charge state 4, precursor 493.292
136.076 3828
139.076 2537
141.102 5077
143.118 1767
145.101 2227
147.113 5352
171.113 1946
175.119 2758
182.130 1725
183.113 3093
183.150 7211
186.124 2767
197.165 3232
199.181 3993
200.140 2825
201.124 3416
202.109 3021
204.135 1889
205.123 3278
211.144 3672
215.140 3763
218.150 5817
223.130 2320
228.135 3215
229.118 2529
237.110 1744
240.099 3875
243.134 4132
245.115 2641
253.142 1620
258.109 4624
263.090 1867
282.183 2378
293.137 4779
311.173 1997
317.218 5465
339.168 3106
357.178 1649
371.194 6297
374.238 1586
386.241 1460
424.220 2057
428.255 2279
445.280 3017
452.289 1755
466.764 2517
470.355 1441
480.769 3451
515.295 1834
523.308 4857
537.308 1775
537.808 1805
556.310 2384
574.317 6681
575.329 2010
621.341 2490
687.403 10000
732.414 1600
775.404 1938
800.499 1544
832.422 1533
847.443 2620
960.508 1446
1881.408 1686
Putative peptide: (+57.02)-KISSMKDLLPILEQVAK
ID confidence: 0.45
Other contenders: K(+57.02)ISSMKDLLPILEQVAK (0.45)
These differ only in where the modification sits.
Taxon: Nitrospira moscoviensis
Observed mass: 1969.139 Da
Fragment ions (first sequence): 687.403 y6, 574.317 y5, 371.194 LEQ internal, 218.150 y2, 317.218 y3, 147.113 y1, 141.102 b2-18(2+), 480.769 b8(2+), 201.124 y2-17, 228.135 b4-18(2+), 339.168 EQV-18 internal, 445.280 y4, 200.140 y2-18, 186.124 b1, 847.443 b7, 556.310 y5-18, 282.183 b2-17, 428.255 y4-17, 424.220 b7(2+), 537.808 b9(2+) iso1, 537.308 b9(2+), 357.178 EQV internal, 732.414 b6, 800.499 y7, 386.241 b3, 960.508 b8

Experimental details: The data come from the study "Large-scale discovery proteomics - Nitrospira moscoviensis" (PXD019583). Organism(s): Nitrospira moscoviensis. Conditions of this sample: strain: M-1; genome: NZ_CP011801.1; material: cells; medium: NOB mineral salts medium with nitrite; setting: membrane bioreactor, steady state; extract: membrane protein fraction (DDM solubilised). Cleaved with trypsin. Mass spectrometer: Q Exactive.